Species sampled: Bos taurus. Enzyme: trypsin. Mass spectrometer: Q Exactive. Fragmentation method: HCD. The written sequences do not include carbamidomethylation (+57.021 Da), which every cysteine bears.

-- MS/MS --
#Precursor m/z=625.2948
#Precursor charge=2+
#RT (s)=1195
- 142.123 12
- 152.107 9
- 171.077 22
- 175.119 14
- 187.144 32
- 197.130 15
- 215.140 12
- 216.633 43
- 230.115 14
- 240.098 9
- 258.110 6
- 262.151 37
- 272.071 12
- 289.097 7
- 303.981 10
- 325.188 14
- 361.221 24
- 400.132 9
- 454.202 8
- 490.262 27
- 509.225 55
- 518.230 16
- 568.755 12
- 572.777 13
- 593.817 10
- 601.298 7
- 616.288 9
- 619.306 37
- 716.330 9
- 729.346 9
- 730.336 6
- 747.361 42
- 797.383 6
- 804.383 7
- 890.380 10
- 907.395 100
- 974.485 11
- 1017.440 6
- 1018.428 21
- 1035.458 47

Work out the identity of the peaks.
{"175.119": "y1", "262.151": "y2", "361.221": "y3", "490.262": "y4", "619.306": "y5", "747.361": "y6", "907.395": "y7", "454.202": "y7++", "1035.458": "y8", "518.230": "y8++", "568.755": "y9++", "215.140": "b2", "601.298": "y5-H2O", "729.346": "y6-H2O", "730.336": "y6-NH3", "1017.440": "y8-H2O", "1018.428": "y8-NH3", "509.225": "y8-H2O++", "197.130": "b2-H2O", "325.188": "b3-H2O", "187.144": "a2", "616.288": "precursor-H2O++", "230.115": "internal TQ", "240.098": "internal QE-H2O", "258.110": "internal QE", "289.097": "internal QC"}

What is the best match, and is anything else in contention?
LTQCQEEVSR
Reliability: almost certain

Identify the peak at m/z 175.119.
That peak, m/z 175.119, is y1: the last residue (R), charge 1+.

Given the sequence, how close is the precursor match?
The expected m/z is 625.2957, making the error -1.4 ppm.

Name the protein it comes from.
Ia antigen-associated invariant chain (CD74, A0A3Q1MEG8), residues 192 to 201.